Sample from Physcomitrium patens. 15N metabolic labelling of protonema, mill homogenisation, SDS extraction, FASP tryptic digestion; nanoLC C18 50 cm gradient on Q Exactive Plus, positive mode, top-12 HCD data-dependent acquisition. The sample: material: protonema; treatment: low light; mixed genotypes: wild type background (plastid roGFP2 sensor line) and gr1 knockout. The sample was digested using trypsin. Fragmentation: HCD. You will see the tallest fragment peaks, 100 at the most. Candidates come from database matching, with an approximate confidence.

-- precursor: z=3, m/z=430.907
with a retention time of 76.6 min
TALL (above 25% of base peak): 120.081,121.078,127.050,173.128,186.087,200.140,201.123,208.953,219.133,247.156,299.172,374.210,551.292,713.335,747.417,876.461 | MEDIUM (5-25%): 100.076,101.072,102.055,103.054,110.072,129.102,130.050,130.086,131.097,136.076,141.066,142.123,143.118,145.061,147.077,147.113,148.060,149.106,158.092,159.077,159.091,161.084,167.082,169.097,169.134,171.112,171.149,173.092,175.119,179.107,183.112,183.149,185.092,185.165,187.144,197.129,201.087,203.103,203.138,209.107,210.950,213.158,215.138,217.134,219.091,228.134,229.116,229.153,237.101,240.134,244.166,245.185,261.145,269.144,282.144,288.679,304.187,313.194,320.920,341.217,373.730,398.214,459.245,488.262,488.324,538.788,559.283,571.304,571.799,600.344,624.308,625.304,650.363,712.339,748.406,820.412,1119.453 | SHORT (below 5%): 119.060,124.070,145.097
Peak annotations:
y1 +K 147.113
y5 600.344
y6 +F 747.417
y6^2 374.210
y7 +E 876.461
y8^2 +V 488.262
y9^2 +T 538.788
b2 +LT 215.138
b7 820.412
y1-18 129.102
y1-17 130.086
y2-18 200.140
y2-17 201.123
b2-18 197.129
a2 187.144
Imm-E 102.055
Imm-F 120.081
Proposed sequence: LTTVEFERPAK
Match probability: 99%
Bonds covered: 7 of 10
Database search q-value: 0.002
Protein match: Uncharacterized protein (PHYPA_017777, A0A2K1JN23)
Protein's organism: Physcomitrium patens
Neutral mass: 1289.699 Da